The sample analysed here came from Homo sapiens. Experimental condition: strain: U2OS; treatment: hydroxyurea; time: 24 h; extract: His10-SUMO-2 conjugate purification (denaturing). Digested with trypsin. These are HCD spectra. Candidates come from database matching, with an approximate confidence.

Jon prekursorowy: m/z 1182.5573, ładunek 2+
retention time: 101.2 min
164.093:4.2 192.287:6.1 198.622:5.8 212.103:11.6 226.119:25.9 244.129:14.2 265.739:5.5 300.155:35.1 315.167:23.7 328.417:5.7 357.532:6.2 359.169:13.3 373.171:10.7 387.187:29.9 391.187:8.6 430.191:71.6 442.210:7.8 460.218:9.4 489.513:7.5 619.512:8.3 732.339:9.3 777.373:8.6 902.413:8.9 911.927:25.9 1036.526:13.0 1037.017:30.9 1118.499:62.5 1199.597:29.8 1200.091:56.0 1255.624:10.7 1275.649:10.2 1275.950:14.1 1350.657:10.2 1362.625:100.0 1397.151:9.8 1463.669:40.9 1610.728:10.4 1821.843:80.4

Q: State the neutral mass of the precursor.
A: 2363.100 Da, from (m/z − 1.00728) × 2.

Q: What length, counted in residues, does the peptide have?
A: 20 residues in total.

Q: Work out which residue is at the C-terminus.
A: K, lysine.

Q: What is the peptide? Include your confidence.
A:
1. (carb)-SLADLPNFTPFPDEWTVEDK 99%

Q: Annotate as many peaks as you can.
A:
  1362.625 y11
  1821.843 y15
  430.191 b4
  1118.499 y9
  1463.669 y12
  300.155 internal-LAD
  226.119 b2-H2O
  315.167 b3
  244.129 b2
  359.169 internal-PNF
  212.103 internal-PN
  373.171 y3-H2O
  1610.728 y13
  460.218 internal-PNFT
  732.339 y12(2+)
  902.413 y15-H2O(2+)
  391.187 y3
  777.373 y6

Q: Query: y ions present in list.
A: y3, y6, y9, y11, y12, y13 and y15.

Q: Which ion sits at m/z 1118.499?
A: mz=1118.499; ion=y9; description=the last 9 residues (PDEWTVEDK), charge 1+

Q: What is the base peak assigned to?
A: Identity of m/z 1362.625: y11 - the last 11 residues (PFPDEWTVEDK), charge 1+.

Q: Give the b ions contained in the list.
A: b2, b3 and b4.